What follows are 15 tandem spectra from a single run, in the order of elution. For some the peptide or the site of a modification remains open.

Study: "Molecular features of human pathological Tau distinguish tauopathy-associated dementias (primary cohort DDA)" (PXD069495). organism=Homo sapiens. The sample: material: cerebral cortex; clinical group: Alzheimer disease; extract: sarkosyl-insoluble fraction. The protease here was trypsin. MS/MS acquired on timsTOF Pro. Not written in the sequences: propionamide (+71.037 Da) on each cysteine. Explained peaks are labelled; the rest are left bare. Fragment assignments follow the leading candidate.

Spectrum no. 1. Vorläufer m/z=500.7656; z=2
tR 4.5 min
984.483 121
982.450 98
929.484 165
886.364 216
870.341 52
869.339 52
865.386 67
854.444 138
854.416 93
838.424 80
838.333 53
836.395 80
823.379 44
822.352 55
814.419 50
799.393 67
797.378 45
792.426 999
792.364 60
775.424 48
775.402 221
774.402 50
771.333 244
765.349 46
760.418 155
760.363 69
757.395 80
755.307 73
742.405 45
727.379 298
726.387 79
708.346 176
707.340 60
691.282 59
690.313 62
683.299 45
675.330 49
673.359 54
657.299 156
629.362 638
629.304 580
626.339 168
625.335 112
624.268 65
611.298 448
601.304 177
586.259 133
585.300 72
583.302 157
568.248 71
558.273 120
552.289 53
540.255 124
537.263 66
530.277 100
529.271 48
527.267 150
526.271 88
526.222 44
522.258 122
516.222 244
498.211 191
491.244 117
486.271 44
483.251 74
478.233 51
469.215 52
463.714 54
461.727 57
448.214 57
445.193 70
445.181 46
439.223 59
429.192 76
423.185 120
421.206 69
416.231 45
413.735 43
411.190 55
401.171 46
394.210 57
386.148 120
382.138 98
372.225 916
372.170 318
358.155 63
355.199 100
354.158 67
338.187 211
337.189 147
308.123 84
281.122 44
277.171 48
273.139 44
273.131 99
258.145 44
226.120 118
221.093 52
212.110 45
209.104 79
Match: unidentified

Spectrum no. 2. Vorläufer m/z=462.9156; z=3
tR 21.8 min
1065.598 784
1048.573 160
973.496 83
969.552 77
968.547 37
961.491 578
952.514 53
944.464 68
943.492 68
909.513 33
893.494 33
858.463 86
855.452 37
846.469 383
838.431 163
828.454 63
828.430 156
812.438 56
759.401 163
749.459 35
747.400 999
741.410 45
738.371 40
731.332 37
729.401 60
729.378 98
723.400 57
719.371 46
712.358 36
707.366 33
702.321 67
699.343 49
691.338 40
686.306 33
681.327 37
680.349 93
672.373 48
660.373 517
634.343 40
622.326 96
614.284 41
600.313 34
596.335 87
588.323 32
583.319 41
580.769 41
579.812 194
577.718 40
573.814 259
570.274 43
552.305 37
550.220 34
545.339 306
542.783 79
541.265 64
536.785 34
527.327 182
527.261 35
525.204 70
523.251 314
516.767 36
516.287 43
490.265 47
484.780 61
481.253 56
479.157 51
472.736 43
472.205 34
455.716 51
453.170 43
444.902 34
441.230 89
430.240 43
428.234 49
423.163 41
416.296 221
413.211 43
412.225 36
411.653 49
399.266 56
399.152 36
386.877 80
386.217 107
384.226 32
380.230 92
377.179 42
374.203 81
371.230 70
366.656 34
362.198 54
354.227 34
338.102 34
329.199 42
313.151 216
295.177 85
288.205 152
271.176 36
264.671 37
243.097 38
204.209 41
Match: none found

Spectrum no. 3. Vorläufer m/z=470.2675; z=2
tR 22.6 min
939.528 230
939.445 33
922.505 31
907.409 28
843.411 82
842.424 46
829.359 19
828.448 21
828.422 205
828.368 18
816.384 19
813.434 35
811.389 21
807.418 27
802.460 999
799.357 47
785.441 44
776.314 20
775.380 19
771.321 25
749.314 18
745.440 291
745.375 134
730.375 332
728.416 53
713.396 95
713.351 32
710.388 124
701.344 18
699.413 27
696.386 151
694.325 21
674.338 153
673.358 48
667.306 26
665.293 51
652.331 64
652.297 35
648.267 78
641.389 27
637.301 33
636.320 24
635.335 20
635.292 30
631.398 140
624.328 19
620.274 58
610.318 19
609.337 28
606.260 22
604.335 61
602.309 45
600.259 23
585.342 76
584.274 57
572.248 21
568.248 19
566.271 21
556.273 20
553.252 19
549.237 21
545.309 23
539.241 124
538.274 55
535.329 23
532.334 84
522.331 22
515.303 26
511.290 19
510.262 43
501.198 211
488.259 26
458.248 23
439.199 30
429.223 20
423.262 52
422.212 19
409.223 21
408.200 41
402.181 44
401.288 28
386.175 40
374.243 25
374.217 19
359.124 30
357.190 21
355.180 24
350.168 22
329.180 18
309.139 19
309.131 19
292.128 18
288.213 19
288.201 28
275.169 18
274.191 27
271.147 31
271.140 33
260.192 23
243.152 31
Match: none found

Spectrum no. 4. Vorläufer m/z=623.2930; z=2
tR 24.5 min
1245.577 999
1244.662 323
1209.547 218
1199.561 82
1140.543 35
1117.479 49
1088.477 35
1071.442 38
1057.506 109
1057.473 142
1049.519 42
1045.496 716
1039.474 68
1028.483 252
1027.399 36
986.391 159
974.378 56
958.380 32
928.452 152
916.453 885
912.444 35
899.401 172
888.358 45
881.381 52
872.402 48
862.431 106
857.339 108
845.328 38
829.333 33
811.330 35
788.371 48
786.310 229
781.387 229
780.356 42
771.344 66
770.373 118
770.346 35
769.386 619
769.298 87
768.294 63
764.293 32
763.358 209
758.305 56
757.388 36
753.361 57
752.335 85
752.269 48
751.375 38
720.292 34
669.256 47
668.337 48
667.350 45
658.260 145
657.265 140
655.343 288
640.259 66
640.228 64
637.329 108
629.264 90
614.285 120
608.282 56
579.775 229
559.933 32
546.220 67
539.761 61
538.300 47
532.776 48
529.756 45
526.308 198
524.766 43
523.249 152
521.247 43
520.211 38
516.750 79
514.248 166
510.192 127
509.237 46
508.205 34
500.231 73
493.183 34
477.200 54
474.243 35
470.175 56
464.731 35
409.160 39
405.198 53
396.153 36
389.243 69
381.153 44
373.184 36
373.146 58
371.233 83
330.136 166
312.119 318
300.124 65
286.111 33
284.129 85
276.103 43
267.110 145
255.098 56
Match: none found

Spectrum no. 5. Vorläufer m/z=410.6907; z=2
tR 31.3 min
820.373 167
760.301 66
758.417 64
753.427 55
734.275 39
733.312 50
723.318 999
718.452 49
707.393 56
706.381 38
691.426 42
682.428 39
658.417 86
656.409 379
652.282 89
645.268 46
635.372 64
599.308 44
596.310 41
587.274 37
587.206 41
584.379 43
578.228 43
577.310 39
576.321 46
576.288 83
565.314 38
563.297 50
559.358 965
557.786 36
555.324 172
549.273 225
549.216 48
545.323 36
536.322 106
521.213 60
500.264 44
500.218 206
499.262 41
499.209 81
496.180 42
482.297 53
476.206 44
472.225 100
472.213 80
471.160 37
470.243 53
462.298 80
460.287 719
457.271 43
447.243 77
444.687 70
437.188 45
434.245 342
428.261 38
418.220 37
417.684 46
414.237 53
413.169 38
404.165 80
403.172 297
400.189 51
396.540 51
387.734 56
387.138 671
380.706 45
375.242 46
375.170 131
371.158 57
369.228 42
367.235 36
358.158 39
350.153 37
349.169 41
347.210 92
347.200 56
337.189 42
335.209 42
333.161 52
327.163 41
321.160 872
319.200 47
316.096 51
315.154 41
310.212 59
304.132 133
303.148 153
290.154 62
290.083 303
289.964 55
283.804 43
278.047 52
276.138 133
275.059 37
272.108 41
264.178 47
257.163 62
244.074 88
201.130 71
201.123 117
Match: no reliable match

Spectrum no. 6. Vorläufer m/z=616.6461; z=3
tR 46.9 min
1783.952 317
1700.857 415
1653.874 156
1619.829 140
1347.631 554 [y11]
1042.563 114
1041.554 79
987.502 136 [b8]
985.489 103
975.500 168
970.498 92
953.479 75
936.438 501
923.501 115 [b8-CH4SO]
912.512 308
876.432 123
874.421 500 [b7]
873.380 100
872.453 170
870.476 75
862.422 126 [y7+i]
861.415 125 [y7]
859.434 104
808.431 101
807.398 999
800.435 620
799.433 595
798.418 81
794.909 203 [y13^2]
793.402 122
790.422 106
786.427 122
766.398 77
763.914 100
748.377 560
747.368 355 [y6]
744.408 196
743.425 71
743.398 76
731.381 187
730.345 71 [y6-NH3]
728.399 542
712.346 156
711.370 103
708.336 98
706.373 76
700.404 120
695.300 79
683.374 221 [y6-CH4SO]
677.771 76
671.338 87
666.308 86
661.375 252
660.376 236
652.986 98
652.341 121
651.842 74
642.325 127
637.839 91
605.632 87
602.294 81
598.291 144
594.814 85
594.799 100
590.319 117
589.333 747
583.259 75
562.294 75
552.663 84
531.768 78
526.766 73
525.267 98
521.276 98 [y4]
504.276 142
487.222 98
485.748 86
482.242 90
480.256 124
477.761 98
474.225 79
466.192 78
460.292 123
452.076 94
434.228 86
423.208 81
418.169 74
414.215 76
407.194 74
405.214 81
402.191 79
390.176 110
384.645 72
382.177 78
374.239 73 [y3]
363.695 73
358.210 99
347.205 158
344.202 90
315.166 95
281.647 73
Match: MQLKPM(ox)EINPEM(ox)LNK (0.90)
Modifications: oxidation on M6 and oxidation on M12 | Cleavages seen: 7 of 14

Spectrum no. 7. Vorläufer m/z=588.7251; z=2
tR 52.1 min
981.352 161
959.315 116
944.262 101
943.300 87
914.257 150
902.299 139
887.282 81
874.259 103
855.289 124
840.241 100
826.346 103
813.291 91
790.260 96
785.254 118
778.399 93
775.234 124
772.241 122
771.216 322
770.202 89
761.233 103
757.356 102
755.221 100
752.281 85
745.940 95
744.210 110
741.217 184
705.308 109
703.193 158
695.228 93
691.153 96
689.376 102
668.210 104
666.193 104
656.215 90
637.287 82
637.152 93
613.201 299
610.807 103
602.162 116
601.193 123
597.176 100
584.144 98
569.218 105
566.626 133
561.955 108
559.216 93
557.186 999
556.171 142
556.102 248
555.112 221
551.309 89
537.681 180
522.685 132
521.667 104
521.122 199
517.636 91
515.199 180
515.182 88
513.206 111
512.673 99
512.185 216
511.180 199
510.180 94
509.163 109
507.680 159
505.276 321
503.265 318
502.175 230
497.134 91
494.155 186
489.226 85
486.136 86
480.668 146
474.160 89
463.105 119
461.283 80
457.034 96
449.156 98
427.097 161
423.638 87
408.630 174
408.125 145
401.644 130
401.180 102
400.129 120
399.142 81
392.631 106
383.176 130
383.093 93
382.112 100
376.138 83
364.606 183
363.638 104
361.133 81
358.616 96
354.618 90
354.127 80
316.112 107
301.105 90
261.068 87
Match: no reliable match

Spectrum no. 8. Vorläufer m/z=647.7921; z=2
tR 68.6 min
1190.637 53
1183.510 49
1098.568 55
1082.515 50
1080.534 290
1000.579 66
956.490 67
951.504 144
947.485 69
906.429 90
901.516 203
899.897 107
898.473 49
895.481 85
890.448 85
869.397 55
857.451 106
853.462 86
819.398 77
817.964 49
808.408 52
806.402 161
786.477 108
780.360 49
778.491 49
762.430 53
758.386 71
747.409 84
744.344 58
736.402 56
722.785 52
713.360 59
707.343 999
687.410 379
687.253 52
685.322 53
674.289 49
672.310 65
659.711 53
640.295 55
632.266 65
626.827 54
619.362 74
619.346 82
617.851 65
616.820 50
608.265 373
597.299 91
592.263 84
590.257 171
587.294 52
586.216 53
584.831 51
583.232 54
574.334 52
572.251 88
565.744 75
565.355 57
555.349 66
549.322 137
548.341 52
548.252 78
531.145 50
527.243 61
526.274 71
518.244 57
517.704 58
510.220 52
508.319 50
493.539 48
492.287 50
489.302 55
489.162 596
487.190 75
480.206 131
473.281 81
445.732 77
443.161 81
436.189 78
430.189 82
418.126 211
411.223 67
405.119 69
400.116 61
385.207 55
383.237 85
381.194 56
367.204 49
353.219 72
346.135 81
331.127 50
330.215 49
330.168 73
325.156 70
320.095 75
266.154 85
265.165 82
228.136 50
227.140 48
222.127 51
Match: no confident match

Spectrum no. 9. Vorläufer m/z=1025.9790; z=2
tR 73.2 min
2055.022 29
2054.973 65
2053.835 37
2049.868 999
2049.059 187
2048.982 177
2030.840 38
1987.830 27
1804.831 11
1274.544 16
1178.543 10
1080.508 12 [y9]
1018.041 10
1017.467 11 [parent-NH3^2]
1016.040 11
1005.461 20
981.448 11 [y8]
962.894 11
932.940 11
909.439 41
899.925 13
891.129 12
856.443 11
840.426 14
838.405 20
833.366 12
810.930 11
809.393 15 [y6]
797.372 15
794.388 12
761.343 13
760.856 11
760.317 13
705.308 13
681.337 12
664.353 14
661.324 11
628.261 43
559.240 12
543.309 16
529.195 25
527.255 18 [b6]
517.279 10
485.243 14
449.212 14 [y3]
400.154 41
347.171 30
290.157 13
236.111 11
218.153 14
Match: (pyro)-QTVTGGDSEIVDGFNVCQK (0.90)
Modifications: cyclisation to pyroglutamate on the N-terminus | Cleavages seen: 5 of 18

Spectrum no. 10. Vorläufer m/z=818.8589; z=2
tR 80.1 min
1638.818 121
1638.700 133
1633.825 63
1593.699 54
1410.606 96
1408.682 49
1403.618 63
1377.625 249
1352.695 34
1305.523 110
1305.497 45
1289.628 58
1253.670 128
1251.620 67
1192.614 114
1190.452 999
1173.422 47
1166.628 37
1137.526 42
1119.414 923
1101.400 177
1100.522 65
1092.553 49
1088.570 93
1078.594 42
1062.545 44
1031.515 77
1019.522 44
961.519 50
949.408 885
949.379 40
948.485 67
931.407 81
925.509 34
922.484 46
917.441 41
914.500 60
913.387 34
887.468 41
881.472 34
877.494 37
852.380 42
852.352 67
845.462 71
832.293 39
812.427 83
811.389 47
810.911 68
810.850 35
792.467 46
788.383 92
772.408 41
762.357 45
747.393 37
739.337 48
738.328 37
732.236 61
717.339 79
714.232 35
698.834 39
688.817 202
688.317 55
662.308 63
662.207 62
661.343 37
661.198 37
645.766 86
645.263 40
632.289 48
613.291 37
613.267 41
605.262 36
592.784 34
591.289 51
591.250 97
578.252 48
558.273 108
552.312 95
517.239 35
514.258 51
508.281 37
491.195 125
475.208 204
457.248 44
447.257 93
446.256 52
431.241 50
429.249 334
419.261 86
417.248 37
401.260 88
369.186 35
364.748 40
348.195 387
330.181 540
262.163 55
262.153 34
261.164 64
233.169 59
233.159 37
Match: unknown

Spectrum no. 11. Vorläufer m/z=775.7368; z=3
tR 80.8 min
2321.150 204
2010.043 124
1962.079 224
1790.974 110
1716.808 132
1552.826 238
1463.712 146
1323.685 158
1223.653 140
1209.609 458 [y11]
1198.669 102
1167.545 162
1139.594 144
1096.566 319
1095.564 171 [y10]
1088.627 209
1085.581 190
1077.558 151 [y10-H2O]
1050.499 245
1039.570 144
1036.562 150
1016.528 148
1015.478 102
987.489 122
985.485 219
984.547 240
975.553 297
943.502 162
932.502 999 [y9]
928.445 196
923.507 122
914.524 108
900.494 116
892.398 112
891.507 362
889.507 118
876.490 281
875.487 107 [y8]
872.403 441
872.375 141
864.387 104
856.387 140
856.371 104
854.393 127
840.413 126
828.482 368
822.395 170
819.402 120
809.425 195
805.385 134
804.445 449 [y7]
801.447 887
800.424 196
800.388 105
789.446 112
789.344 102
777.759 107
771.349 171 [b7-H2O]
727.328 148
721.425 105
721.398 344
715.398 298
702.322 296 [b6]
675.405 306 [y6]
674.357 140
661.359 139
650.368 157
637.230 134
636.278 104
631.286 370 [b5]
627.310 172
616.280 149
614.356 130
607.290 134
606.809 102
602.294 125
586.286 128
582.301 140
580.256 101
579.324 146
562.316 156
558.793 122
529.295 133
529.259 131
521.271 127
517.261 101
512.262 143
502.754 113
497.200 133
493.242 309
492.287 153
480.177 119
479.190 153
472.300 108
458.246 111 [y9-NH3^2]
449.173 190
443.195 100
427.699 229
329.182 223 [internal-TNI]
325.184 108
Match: NQM(ox)QIASTLLNYGAETNIVTK (0.90)
Modifications: oxidation on M3 | Cleavages seen: 8 of 20

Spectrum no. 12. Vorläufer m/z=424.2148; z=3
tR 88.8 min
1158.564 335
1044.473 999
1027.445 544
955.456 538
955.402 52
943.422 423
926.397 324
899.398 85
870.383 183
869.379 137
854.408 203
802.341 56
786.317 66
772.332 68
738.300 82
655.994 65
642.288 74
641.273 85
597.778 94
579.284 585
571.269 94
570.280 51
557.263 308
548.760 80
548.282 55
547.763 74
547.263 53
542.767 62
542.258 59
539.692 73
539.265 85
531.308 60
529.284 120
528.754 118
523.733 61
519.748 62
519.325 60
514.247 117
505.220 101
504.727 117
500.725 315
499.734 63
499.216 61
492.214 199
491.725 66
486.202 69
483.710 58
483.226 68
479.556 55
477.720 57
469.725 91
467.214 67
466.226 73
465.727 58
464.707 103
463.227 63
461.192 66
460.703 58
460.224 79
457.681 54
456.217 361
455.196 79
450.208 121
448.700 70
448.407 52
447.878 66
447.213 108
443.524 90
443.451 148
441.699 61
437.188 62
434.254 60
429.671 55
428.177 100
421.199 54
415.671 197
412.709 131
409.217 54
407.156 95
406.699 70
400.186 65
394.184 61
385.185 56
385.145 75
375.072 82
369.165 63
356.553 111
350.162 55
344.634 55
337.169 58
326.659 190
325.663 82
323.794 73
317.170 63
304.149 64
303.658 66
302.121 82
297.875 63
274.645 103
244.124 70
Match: no reliable match

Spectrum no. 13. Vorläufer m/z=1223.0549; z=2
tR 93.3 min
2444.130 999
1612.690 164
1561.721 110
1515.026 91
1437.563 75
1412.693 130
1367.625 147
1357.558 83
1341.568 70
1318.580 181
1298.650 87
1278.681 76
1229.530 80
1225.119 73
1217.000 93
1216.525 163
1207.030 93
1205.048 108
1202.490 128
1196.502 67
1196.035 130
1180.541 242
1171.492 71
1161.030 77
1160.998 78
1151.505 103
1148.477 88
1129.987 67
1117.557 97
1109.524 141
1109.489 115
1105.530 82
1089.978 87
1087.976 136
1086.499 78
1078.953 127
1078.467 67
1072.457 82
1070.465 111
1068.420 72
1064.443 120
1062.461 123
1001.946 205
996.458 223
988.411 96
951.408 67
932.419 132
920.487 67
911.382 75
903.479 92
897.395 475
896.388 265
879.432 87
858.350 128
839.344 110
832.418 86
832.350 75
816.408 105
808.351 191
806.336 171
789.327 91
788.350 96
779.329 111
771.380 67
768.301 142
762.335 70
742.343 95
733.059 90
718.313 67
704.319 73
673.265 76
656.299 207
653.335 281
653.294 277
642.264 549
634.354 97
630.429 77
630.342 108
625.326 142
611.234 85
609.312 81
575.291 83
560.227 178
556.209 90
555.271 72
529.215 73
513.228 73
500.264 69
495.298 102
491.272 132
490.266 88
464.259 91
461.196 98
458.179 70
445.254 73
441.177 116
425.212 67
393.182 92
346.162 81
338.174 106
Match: no reliable match

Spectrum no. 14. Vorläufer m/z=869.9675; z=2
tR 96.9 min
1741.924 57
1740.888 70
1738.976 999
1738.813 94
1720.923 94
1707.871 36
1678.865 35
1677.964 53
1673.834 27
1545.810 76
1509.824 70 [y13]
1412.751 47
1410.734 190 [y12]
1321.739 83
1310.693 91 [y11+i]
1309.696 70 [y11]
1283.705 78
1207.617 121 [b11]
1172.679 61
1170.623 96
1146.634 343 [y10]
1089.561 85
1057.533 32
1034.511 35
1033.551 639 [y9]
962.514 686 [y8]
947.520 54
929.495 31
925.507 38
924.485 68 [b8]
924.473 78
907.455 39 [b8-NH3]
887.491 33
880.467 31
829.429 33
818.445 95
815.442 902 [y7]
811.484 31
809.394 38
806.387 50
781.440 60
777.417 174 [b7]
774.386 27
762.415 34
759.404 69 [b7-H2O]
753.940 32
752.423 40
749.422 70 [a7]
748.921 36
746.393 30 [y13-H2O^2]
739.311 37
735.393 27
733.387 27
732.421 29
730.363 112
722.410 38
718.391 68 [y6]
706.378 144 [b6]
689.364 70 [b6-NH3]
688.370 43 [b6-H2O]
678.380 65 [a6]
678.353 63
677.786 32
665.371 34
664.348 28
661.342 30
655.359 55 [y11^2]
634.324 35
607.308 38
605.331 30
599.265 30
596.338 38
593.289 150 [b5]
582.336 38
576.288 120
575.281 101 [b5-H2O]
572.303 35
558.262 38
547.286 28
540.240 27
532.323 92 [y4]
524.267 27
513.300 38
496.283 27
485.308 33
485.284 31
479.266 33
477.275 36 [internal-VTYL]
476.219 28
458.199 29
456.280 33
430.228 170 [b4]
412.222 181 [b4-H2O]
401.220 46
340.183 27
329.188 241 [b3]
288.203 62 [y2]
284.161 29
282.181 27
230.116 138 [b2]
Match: TQVTYLAFPGEMLLR (0.99)
Modifications: none | Cleavages seen: 10 of 14

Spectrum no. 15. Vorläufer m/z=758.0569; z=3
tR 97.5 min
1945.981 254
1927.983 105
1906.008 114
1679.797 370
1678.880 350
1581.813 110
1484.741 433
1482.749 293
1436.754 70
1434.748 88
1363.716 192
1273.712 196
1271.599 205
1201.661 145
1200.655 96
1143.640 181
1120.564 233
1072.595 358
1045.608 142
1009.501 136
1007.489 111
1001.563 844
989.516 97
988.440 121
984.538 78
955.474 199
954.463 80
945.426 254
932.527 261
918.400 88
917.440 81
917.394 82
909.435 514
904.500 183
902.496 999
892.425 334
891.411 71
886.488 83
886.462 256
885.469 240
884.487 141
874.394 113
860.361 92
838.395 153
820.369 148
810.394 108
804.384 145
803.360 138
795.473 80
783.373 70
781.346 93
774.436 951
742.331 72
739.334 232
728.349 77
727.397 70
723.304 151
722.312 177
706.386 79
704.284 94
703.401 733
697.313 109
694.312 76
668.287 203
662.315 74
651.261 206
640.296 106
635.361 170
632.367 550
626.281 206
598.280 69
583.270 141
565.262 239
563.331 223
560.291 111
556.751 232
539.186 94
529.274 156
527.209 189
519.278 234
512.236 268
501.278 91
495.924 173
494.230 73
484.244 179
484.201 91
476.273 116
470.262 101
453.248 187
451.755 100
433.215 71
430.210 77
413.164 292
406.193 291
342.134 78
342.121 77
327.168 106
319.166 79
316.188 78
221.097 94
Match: none found